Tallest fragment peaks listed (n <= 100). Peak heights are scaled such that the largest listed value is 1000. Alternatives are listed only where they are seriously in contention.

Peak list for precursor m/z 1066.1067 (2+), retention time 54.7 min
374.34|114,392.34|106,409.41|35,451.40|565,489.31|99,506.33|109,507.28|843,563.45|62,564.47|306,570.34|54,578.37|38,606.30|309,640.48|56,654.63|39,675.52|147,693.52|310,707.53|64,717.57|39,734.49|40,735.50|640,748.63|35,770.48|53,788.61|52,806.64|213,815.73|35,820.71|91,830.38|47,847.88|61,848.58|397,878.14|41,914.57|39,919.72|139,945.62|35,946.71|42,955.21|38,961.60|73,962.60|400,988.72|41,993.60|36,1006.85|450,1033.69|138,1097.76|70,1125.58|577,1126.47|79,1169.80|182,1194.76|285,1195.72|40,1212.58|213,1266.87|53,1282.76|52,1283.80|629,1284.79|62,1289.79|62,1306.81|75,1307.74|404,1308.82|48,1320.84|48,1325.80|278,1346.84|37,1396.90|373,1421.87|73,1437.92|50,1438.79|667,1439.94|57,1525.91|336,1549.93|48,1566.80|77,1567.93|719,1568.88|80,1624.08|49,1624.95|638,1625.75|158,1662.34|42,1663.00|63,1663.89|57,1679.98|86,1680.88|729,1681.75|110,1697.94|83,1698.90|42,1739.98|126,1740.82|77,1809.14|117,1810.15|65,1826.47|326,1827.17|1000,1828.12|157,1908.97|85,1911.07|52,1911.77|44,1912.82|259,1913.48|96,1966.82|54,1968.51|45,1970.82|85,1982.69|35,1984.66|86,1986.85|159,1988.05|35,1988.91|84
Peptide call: [+304.2054]-SDVEINYSLIEIK[+304.2054] (confidence 99%)
Calculated mass: 2130.2034 Da; Intensity explained: 72%; Bonds covered: 12 of 12
Fragment matches: {"b2": 507.28, "b12": 1680.88, "b11": 1567.93, "b10": 1438.79, "b4": 735.50, "y11": 1624.95, "y8": 1283.80, "b7": 1125.58, "y1": 451.40, "y6": 1006.85, "b9-H2O": 1307.74, "b6": 962.60, "b5": 848.58, "y9": 1396.90, "y10": 1525.91, "y3": 693.52, "b3": 606.30, "y2": 564.47, "b8-H2O": 1194.76, "b9": 1325.80, "y4": 806.64, "b8": 1212.58, "y7": 1169.80, "y11 M+1": 1625.75, "y3-H2O": 675.52, "y5": 919.72, "y12": 1739.98, "b12 M+1": 1681.75, "b1": 392.34, "b2-H2O": 489.31, "a5": 820.71, "b11 M+1": 1568.88, "b7 M+1": 1126.47, "y12 M+1": 1740.82, "b10-NH3": 1421.87, "a4": 707.53, "b12-H2O": 1663.00, "y8 M+1": 1284.79, "b10 M+1": 1439.94, "y8-NH3": 1266.87, "y4-H2O": 788.61, "b11-H2O": 1549.93, "b5-H2O": 830.38, "y6-H2O": 988.72, "b4-H2O": 717.57, "a3": 578.37, "b6-NH3": 945.62}

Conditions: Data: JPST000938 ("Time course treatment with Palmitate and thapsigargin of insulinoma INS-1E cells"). The sample was obtained from Rattus rattus. Experimental condition: material: INS-1E insulinoma cells; strain: INS-1E. Cleavage enzyme: trypsin. Peptides were fragmented with CID and the spectra were recorded on LTQ Orbitrap Velos. Fragment m/z values are accurate only to about 0.5.